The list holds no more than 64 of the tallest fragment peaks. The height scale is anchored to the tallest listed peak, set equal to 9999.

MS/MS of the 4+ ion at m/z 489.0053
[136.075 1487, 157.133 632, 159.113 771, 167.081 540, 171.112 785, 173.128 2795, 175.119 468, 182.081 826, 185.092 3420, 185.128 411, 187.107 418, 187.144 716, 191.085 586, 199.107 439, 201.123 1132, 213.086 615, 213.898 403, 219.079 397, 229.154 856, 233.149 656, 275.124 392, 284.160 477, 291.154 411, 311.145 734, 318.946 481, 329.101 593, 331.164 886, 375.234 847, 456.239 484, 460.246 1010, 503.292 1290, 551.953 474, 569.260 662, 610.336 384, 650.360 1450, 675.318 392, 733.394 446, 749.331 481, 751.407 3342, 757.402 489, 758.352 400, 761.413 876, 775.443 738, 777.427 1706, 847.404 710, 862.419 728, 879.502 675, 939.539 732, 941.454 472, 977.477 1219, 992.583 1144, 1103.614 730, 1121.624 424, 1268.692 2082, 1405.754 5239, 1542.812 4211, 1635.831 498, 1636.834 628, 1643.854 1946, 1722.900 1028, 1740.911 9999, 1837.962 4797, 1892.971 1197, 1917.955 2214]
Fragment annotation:
175.119  y1
375.234  y3
503.292  y4
650.360  y5
751.407  y6
879.502  y7
992.583  y8
1121.624  y9
1268.692  y10
1405.754  y11
1542.812  y12
1643.854  y13
1740.911  y14
1837.962  y15
460.246  y15⁴⁺
213.086  b2
733.394  y6-H2O
1103.614  y9-H2O
1722.900  y14-H2O
185.092  a2
171.112  internal-PT-CO
173.128  internal-TV-CO
199.107  internal-PT
201.123  internal-TV
275.124  internal-HH
749.331  internal-PTHHFE
Call: DPPTHHFELKTFQTVR
Confidence: 0.99
Mods: none | Theoretical neutral mass: 1951.9904 Da | Error: +0.8 ppm | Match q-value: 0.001 | Protein: Coiled-coil and C2 domain-containing protein 1B (CC2D1B, Q5T0F9) | Protein's organism: Homo sapiens | Order not shown by the fragments: T14-V15

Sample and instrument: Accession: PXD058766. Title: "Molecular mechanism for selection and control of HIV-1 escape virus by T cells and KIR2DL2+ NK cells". The study covers Homo sapiens and Human immunodeficiency virus 1. Sample details: strain: CD4.221-C*12:02; material: B lymphoblastoid cells; treatment: HIV-1 NL4-3 infection; genotype: virus wild type; time: 3 days post infection; extract: HLA class I peptides (W6/32 immunoprecipitation); fraction: odd fraction pool. Data were acquired on peptides that had not been treated with a protease. Recorded on Q Exactive HF.